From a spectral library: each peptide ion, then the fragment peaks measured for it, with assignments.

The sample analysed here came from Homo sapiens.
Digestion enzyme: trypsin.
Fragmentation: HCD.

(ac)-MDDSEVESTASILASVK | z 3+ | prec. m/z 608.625
BEGIN PEAKS
146.06=100.0 <a1>
174.06=88.3 <b1>
344.13=62.7
717.45=54.2 <y7>
231.06=46.2
404.25=41.8 <y4>
201.12=40.8
300.08=39.6 <DDS-H2O internal>
326.12=34.0
203.07=33.2
425.18=31.6
429.12=30.9
517.34=30.3 <y5>
217.08=30.1
173.13=27.3
788.48=26.7 <y8>
199.07=26.0
976.56=25.0 <y10>
1105.60=23.1 <y11>
333.21=22.3 <y3>
447.14=21.7 <DDSE internal>
229.12=21.4
185.06=21.0
185.13=20.6
397.19=19.7
147.11=17.5 <y1>
630.42=12.2 <y6>
1204.67=12.1 <y12>
316.15=11.5 <SEV internal>
314.10=11.3 <DSE-H2O internal>
332.11=11.3 <DSE internal>
889.53=11.0 <y9>
318.09=10.7 <DDS internal>
289.09=10.6 <b2>
184.07=10.2
501.19=9.6
189.09=9.5
473.13=9.0 <b4-H2O>
437.70=8.8
265.16=8.8
855.47=8.1
856.48=8.1
256.17=8.0
415.20=7.7
546.21=7.0
183.11=7.0
401.13=7.0
158.04=6.8
314.17=6.6
282.07=6.6
672.30=6.4
833.52=6.3
528.18=6.2
130.09=5.9 <y1-NH3>
239.09=5.9
284.98=5.8
129.10=5.8 <y1-H2O>
411.12=5.8
130.05=5.7
136.08=5.7
211.11=5.5
314.21=5.4 <SIL internal>
246.18=5.3 <y2>
385.24=5.3 <ASIL internal>
248.09=5.2
133.09=5.0
287.10=4.9
397.81=4.8
215.09=4.3
171.08=4.1
175.12=4.0
165.70=3.4
162.53=2.9
155.55=2.8
END PEAKS
Certainty: 99%

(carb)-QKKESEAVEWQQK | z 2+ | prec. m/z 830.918
BEGIN PEAKS
808.39=100.0
808.73=44.6
129.10=37.9 <y1-H2O>
1233.57=30.7 <y10>
1361.67=22.1 <y11>
1104.53=20.3 <y9>
718.35=20.0 <y5>
589.31=19.7 <y4>
800.41=19.2
266.11=18.2
386.20=17.9 <y3-NH3>
240.13=16.5
258.15=16.4 <y2-NH3>
275.17=16.0 <y2>
500.24=15.6
807.72=15.4
745.39=15.4 <y12²⁺>
822.41=15.0 <prec-NH3²⁺>
888.46=13.2 <y7>
385.22=12.5 <y3-H2O>
257.16=12.5 <y2-H2O>
239.15=12.2
809.42=11.5
332.15=11.0
172.07=10.9 <b1>
159.09=10.5 <imm W>
472.24=10.2
809.06=10.1
808.06=9.9
817.42=9.4 <y6>
252.13=8.8
175.12=8.4
147.11=8.2 <y1>
401.17=8.2
802.71=7.8
403.23=7.7 <y3>
681.34=7.5 <y11²⁺>
1215.58=7.2
802.39=6.9
283.14=6.7 <b2-NH3>
773.37=6.3
1087.51=6.2 <y9-NH3>
315.15=5.7 <WQ internal>
257.20=5.7 <KK internal>
1055.50=5.2 <b9-NH3>
943.49=5.2 <b8>
824.39=5.1
823.72=4.9
411.23=4.8 <b3-NH3>
1072.52=4.8 <b9>
144.08=4.8 <a1>
540.28=4.8 <b4-NH3>
557.31=4.6 <b4>
438.20=4.5
298.12=4.5
779.71=4.4
824.05=4.4
369.18=4.4
803.05=4.3
286.14=4.2
1343.65=4.2 <y11-H2O>
130.09=4.2 <y1-NH3>
813.39=4.2
1216.56=4.1 <y10-NH3>
926.46=4.1 <b8-NH3>
1017.50=4.1 <y8>
700.34=4.0 <y5-H2O>
343.12=3.9
368.23=3.9
141.10=3.9
497.27=3.9
736.87=3.9 <y12-NH3²⁺>
1258.62=3.8
426.18=3.8
1489.77=3.7 <y12>
933.95=3.6
359.17=3.5
644.33=3.5
257.12=3.4 <QQ internal>
367.24=3.4
383.16=3.4
713.35=3.3
901.46=3.3
900.48=3.3
516.23=3.3
608.30=3.2
672.33=3.2 <y11-H2O²⁺>
1029.52=3.1
482.22=3.1
572.28=3.1 <y4-NH3>
1386.66=3.0 <b11>
1125.02=3.0
368.19=2.9
780.04=2.9
417.16=2.8 <ESEA internal>
159.08=2.8
794.38=2.8
784.38=2.8
1012.50=2.8
787.44=2.8
END PEAKS
Certainty: 99%

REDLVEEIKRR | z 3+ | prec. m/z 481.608
BEGIN PEAKS
476.27=100.0 <prec-NH3³⁺+i>
475.93=91.9 <prec-NH3³⁺>
175.12=83.0 <y1>
514.26=79.3 <b4>
401.18=78.8 <b3>
286.70=52.1 <y4²⁺>
643.86=50.5 <y10²⁺>
613.33=40.4 <b5>
742.37=39.3 <b6>
521.82=39.1 <y8²⁺>
351.22=39.1 <y5²⁺>
342.68=37.1
547.30=35.9
871.41=33.2 <b7>
475.23=31.3
129.10=27.7
442.29=27.0 <y3-NH3>
635.35=23.4 <y10-NH3²⁺>
813.46=22.6 <y6-NH3>
692.38=19.9
634.85=18.9 <b10²⁺>
136.08=17.8
684.41=16.5 <y5-NH3>
555.37=16.4 <y4-NH3>
905.45=16.2
684.36=15.8
579.33=15.6 <y9²⁺>
459.31=15.2 <y3>
278.19=14.3 <y4-NH3²⁺>
588.31=14.1
843.42=14.1 <a7>
470.26=12.5
714.38=12.1 <a6>
461.93=12.0
475.60=10.2 <prec-H2O³⁺>
585.33=10.2 <a5>
497.23=9.8 <b4-NH3>
342.22=9.6 <y5-H2O²⁺>
157.11=9.4 <y1-H2O>
404.19=9.2
333.71=8.8
854.39=8.3 <b7-NH3>
770.45=8.2
413.22=8.0
342.13=7.7
675.40=7.7
384.15=7.7 <b3-NH3>
249.16=7.5
448.73=7.5
674.40=7.4
314.19=7.2 <y2-NH3>
795.45=7.1
572.40=7.0 <y4>
278.16=6.5
596.30=6.4 <b5-NH3>
725.34=6.2 <b6-NH3>
158.09=6.1 <y1-NH3>
469.93=6.1
465.28=6.0 <y7²⁺>
286.15=6.0 <b2>
230.16=6.0 <y3²⁺>
331.22=6.0 <y2>
199.11=6.0
641.41=5.8
461.60=5.8
459.60=5.8
399.28=5.6
408.19=5.5
329.19=5.5
626.34=5.4 <b10-NH3²⁺>
266.16=5.2
415.75=5.2 <y6²⁺>
241.13=5.2
648.85=5.0
656.37=5.0
334.70=5.0
808.39=5.0
490.28=4.9
830.48=4.8 <y6>
643.36=4.8
513.31=4.8 <y8-NH3²⁺>
419.24=4.7
469.76=4.6
673.40=4.5
486.27=4.5 <a4>
545.34=4.5
1112.59=4.4 <b9>
147.11=4.2
985.50=4.1
455.92=4.1
259.09=4.1 <EE internal>
201.12=4.0 <DL-CO internal>
701.44=4.0 <y5>
416.30=4.0
229.12=4.0 <DL internal>
683.87=3.8
185.16=3.8
127.09=3.8
658.35=3.7
398.23=3.7
END PEAKS
Certainty: 99%